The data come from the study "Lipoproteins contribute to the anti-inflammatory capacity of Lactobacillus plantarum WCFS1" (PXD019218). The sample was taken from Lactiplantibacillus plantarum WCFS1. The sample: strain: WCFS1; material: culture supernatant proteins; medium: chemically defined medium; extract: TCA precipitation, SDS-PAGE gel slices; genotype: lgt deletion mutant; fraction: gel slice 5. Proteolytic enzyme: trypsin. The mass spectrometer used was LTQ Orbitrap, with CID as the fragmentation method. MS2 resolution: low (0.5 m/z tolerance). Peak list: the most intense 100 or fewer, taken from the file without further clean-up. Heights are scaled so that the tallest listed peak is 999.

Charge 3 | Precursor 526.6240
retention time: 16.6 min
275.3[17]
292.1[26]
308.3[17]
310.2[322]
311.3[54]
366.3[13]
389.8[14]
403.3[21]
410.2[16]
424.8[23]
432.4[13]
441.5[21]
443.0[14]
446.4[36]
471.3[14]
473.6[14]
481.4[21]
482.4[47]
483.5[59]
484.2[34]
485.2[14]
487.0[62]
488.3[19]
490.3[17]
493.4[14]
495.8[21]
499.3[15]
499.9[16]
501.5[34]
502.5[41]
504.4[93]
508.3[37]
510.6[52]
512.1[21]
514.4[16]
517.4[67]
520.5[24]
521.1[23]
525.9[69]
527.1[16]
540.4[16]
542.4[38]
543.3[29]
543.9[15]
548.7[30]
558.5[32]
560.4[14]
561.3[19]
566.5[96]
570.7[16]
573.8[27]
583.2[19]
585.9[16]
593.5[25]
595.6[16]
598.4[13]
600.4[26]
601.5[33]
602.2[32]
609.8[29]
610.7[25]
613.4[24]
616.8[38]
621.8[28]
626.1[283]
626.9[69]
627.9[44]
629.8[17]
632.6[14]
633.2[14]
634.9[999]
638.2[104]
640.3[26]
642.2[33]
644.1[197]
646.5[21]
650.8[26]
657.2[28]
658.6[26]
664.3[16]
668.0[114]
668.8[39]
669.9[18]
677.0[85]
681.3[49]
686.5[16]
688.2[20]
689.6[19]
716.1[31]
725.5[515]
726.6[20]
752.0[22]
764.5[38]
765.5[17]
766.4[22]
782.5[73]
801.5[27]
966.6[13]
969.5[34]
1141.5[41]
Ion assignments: 310.2 = y2, 677.0 = y13^2, 725.5 = y14^2, 782.5 = b8, 634.9 = b13^2, 668.0 = y13-H2O^2, 626.1 = b13-H2O^2
Candidates, best first:
#1 KPVSSLGIKADGDYK (0.99)
Mods: none; Theoretical neutral mass: 1576.8461 Da; Explained intensity: 45%; Cleavages seen: 4 of 14; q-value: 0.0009; Protein: Oligopeptide ABC transporter, substrate binding protein (oppA, F9UN51); Protein positions: 149-163; Organism: Lactiplantibacillus plantarum; Measured neutral mass: 1576.850 Da